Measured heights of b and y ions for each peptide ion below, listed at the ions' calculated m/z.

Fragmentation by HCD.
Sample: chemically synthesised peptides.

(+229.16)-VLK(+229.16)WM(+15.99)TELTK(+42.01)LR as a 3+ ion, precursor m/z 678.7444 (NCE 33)
- 175.119|100 <y_1>
- 288.203|10 <y_2>
- 329.239|76 <b_1>
- 400.294|98 <b_3++>
- 442.323|28 <b_2>
- 458.309|15 <y_3>
- 493.334|56 <b_4++>
- 559.356|22 <y_4>
- 566.851|55 <b_5++>
- 617.375|23 <b_6++>
- 672.440|59 <y_5>
- 681.896|45 <b_7++>
- 738.438|20 <b_8++>
- 788.962|31 <b_9++>
- 796.955|27 <y_10++>
- 801.483|40 <y_6>
- 853.497|34 <y_11++>
- 874.015|28 <b_10++>
- 902.531|49 <y_7>
- 930.557|30 <b_11++>
- 1049.566|12 <y_8>
- 1235.645|8 <y_9>

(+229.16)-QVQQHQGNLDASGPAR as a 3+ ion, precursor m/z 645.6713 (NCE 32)
- 175.119|19 <y_1>
- 343.209|6 <y_3>
- 358.229|19 <b_1>
- 400.230|12 <y_4>
- 425.740|66 <b_5++>
- 457.297|28 <b_2>
- 487.262|19 <y_5>
- 489.770|100 <b_6++>
- 518.280|28 <b_7++>
- 543.270|6 <y_11++>
- 558.299|75 <y_6>
- 575.302|47 <b_8++>
- 585.356|53 <b_3>
- 611.800|25 <y_12++>
- 631.844|22 <b_9++>
- 673.326|50 <y_7>
- 689.357|34 <b_10++>
- 713.414|100 <b_4>
- 724.876|6 <b_11++>
- 768.392|3 <b_12++>
- 786.410|22 <y_8>
- 789.393|3 <y_15++>
- 796.903|6 <b_13++>
- 850.473|28 <b_5>
- 880.948|3 <b_15++>
- 900.453|19 <y_9>
- 957.475|94 <y_10>
- 1085.533|34 <y_11>
- 1222.592|6 <y_12>

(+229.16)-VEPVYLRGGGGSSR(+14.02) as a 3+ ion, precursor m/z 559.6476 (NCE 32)
- 189.135|53 <y_1>
- 239.124|1 <y_5++>
- 276.167|3 <y_2>
- 296.146|2 <y_7++>
- 329.239|32 <b_1>
- 363.199|2 <y_3>
- 374.196|7 <y_8++>
- 420.220|3 <y_4>
- 430.738|8 <y_9++>
- 458.281|80 <b_2>
- 477.242|9 <y_5>
- 512.270|7 <y_10++>
- 534.263|13 <y_6>
- 543.829|48 <b_7++>
- 555.334|8 <b_3>
- 572.340|3 <b_8++>
- 591.284|75 <y_7>
- 610.331|100 <y_12++>
- 629.361|2 <b_10++>
- 654.402|41 <b_4>
- 657.872|5 <b_11++>
- 674.852|29 <y_13++>
- 701.388|12 <b_12++>
- 744.904|29 <b_13++>
- 817.466|22 <b_5>
- 930.550|5 <b_6>

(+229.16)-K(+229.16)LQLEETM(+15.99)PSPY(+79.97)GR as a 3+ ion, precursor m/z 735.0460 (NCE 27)
- 175.119|4 <y_1>
- 294.218|4 <b_1++>
- 350.760|2 <b_2++>
- 378.657|9 <y_6++>
- 414.789|9 <b_3++>
- 452.175|6 <y_7++>
- 471.331|10 <b_4++>
- 535.852|20 <b_5++>
- 572.223|11 <y_4>
- 600.374|28 <b_6++>
- 650.897|31 <b_7++>
- 724.415|100 <b_8++>
- 756.308|64 <y_6>
- 816.458|14 <b_10++>
- 903.343|4 <y_7>
- 1004.391|5 <y_8>
- 1133.433|3 <y_9>